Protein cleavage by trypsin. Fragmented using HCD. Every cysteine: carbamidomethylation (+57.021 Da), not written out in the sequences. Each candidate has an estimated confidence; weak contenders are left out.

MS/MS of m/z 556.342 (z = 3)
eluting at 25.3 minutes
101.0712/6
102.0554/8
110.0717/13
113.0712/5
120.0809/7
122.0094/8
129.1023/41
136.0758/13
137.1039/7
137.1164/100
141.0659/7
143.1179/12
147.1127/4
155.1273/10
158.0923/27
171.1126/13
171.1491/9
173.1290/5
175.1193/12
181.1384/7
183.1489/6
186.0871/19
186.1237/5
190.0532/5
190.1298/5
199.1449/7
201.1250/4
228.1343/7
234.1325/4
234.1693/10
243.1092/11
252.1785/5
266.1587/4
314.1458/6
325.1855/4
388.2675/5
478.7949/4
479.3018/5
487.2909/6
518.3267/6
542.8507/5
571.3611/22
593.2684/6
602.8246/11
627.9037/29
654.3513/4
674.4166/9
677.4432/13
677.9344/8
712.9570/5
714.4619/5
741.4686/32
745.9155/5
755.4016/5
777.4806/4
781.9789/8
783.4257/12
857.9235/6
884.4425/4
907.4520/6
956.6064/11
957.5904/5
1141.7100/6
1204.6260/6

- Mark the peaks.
  741.4686 [y(15)++], 627.9037 [y(12)++], 158.0923 [a(2)], 571.3611 [y(11)++], 186.0871 [b(2)], 677.4432 [y(13)++], 175.1193 [y(1)], 956.6064 [y(9)], 243.1092 [b(3)], 228.1343 [int GAV], 314.1458 [b(4)], 1141.7100 [y(11)], 518.3267 [y(16)+++], 714.4619 [y(6)], 542.8507 [y(10)++], 712.9570 [y(14)++]

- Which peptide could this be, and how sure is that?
  NAGAVIGKGGKNIKALR
Reliability: 0.99